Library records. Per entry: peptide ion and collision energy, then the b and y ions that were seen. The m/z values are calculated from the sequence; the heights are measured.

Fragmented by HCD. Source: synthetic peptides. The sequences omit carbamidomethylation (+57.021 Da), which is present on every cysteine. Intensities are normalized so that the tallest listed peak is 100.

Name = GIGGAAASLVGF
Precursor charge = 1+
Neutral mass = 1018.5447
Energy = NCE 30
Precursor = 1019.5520
M/Z | norm. int. | assignment
166.09 | 10 | y1
171.11 | 4 | b2
223.11 | 9 | y2
228.13 | 9 | b3
285.16 | 6 | b4
322.18 | 33 | y3
356.19 | 37 | b5
427.23 | 71 | b6
435.26 | 6 | y4
498.27 | 63 | b7
585.30 | 100 | b8
593.33 | 9 | y6
698.38 | 57 | b9
797.45 | 36 | b10
854.47 | 6 | b11

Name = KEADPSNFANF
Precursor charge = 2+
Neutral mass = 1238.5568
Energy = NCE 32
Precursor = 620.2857
M/Z | norm. int. | assignment
166.09 | 46 | y1
258.14 | 3 | b2
271.13 | 2 | b5(2+)
280.13 | 39 | y2
314.65 | 1 | b6(2+)
329.18 | 8 | b3
351.17 | 4 | y3
371.67 | 3 | b7(2+)
444.21 | 61 | b4
445.21 | 22 | b8(2+)
480.72 | 7 | b9(2+)
498.23 | 2 | y4
537.75 | 2 | b10(2+)
541.26 | 3 | b5
628.29 | 16 | b6
742.34 | 100 | b7
796.36 | 4 | y7
889.41 | 49 | b8
960.44 | 43 | b9
1074.49 | 16 | b10

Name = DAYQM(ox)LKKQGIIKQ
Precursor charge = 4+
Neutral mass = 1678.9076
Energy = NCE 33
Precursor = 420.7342
M/Z | norm. int. | assignment
147.08 | 100 | y1
187.07 | 33 | b2
275.17 | 47 | y2
343.71 | 2 | y6(2+)
388.26 | 22 | y3
401.58 | 6 | y10(3+)
407.76 | 8 | y7(2+)
444.27 | 14 | y11(3+)
471.81 | 10 | y8(2+)
498.62 | 29 | y12(3+)
501.34 | 2 | y4
522.30 | 4 | y13(3+)
528.35 | 12 | y9(2+)
558.36 | 14 | y5
601.87 | 24 | y10(2+)
665.90 | 6 | y11(2+)
686.42 | 2 | y6
814.51 | 6 | y7

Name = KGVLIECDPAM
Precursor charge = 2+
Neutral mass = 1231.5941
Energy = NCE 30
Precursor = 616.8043
M/Z | norm. int. | assignment
150.06 | 44 | y1
221.10 | 7 | y2
285.19 | 7 | b3
318.15 | 51 | y3
320.71 | 3 | b6(2+)
398.28 | 17 | b4
400.72 | 1 | b7(2+)
433.18 | 7 | y4
458.23 | 14 | b8(2+)
506.76 | 19 | b9(2+)
511.36 | 37 | b5
542.28 | 1 | b10(2+)
593.21 | 2 | y5
640.40 | 12 | b6
722.25 | 2 | y6
800.43 | 7 | b7
835.33 | 1 | y7
915.46 | 100 | b8
1012.51 | 2 | b9
1083.55 | 33 | b10

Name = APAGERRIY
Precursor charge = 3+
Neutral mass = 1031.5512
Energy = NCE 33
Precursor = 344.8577
M/Z | norm. int. | assignment
169.10 | 8 | b2
182.08 | 8 | y1
295.17 | 4 | y2
304.19 | 13 | y4(2+)
368.71 | 1 | y5(2+)
397.22 | 16 | y6(2+)
432.74 | 100 | y7(2+)
451.27 | 4 | y3
481.26 | 35 | y8(2+)
607.37 | 2 | y4

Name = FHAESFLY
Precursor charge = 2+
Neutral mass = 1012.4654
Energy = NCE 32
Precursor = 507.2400
M/Z | norm. int. | assignment
182.08 | 100 | y1
285.13 | 33 | b2
295.17 | 51 | y2
356.17 | 17 | b3
485.21 | 15 | b4
572.25 | 22 | b5
719.31 | 45 | b6
832.40 | 11 | b7